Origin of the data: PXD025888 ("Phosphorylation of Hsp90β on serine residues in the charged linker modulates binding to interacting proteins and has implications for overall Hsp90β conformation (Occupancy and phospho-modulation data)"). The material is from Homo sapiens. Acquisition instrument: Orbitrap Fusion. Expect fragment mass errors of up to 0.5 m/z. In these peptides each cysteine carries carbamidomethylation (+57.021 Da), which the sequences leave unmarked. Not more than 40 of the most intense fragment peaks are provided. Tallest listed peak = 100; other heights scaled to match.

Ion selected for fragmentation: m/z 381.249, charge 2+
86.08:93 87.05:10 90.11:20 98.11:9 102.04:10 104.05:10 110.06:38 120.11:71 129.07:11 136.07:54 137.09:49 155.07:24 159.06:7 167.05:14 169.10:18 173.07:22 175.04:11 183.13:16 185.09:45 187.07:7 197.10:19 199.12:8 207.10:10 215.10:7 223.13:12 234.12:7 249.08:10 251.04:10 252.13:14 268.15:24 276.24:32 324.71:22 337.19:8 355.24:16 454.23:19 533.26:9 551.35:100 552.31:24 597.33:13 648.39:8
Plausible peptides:
- IPPVAVR[+10.0083]: 0.99
Mods: a heavy SILAC label on R7 | Calculated monoisotopic mass: 760.4835 Da | Cleavages seen: 5 of 6 | Measured neutral mass: 760.483 Da | Order not shown by the fragments: A5-V6
Fragment matches: 185.09 is y1 | 355.24 is y3 | 454.23 is y4 | 551.35 is y5 | 276.24 is y5²⁺ | 648.39 is y6 | 324.71 is y6²⁺ | 167.05 is y1-H2O | 337.19 is y3-H2O | 183.13 is a2 | 552.31 is y5+i